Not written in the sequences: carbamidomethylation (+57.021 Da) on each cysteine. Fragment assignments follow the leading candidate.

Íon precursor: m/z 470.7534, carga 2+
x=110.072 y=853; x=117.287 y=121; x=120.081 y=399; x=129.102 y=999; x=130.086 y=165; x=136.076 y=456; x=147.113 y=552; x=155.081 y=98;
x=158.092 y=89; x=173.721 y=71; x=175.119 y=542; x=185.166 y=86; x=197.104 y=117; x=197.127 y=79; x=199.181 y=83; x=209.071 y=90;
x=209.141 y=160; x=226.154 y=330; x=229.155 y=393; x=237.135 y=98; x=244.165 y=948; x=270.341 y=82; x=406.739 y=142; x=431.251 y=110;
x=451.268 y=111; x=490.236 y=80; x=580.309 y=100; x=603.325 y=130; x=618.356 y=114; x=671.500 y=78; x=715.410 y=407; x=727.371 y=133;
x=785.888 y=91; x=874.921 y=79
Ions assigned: 175.119 [y1 +R]; 451.268 [y3 +LY]; 580.309 [y4 +E]; 727.371 [y5 +F]; 490.236 [b4]; 603.325 [b5 +L]; 158.092 [y1-NH3]; 197.104 [b2-NH3]; 120.081 [imm(F)]; 136.076 [imm(Y)]
Peptide: GRFELYR, 0.99
Precursor mass error: -0.4 ppm
Explained intensity: 26%
Backbone bonds with an ion: 5 of 6
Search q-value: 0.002
From protein: Protein kinase C delta type (PRKCD, Q05655)
Position in protein: 443-449
Observed mass: 939.492 Da

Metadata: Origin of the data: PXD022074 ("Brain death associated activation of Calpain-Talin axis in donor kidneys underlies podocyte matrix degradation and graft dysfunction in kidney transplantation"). This one is from Homo sapiens. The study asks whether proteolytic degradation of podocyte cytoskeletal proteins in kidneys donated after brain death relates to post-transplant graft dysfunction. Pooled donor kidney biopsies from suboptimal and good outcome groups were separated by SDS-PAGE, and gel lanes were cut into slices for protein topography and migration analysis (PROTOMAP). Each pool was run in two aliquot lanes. Conditions of this sample: run type: fraction series; material: kidney cortex biopsy, pooled; fraction: gel slice 10. enzyme=trypsin. Spectra from Q Exactive HF.